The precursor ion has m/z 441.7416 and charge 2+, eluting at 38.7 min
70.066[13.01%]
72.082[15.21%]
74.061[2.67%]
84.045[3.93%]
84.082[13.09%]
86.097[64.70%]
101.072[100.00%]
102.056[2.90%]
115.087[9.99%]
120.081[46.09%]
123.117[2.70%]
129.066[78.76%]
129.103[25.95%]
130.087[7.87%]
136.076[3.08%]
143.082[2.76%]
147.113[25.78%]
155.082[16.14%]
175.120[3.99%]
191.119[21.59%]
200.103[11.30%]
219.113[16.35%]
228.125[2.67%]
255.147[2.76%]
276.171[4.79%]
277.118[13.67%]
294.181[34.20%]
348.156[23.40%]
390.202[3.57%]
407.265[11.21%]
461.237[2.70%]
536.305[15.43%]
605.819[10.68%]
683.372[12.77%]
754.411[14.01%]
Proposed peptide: GAAFEIFK 99%
Explained intensity: 89% | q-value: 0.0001 | Protein match: ATP-dependent translocase ABCB1 (Abcb1b, P06795) | Taxon: Mus musculus
Assignments:
70.066[13.01%] (?)
72.082[15.21%] (?)
74.061[2.67%] (?)
84.045[3.93%] (imm. E-H2O)
84.082[13.09%] (imm. K-NH3)
86.097[64.70%] (imm. L/I)
101.072[100.00%] (a(2))
102.056[2.90%] (imm. E)
115.087[9.99%] (int(AA-CO))
120.081[46.09%] (imm. F)
123.117[2.70%] (?)
129.066[78.76%] (b(2))
129.103[25.95%] (y(1)-H2O)
130.087[7.87%] (y(1)-NH3)
136.076[3.08%] (?)
143.082[2.76%] (int(AA))
147.113[25.78%] (y(1))
155.082[16.14%] (?)
175.120[3.99%] (?)
191.119[21.59%] (int(AF-CO))
200.103[11.30%] (b(3))
219.113[16.35%] (int(AF))
228.125[2.67%] (?)
255.147[2.76%] (?)
276.171[4.79%] (y(2)-H2O)
277.118[13.67%] (int(FE))
294.181[34.20%] (y(2))
348.156[23.40%] (int(AFE))
390.202[3.57%] (int(FEI))
407.265[11.21%] (y(3))
461.237[2.70%] (int(AFEI))
536.305[15.43%] (y(4))
605.819[10.68%] (?)
683.372[12.77%] (y(5))
754.411[14.01%] (y(6))

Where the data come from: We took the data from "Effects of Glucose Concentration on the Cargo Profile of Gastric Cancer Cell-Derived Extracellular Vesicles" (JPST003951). Source species: Mus musculus. The sample: strain: GAN-KP gastric cancer cells; material: extracellular vesicles from conditioned medium. Digestion was done with trypsin. Measured on Q Exactive.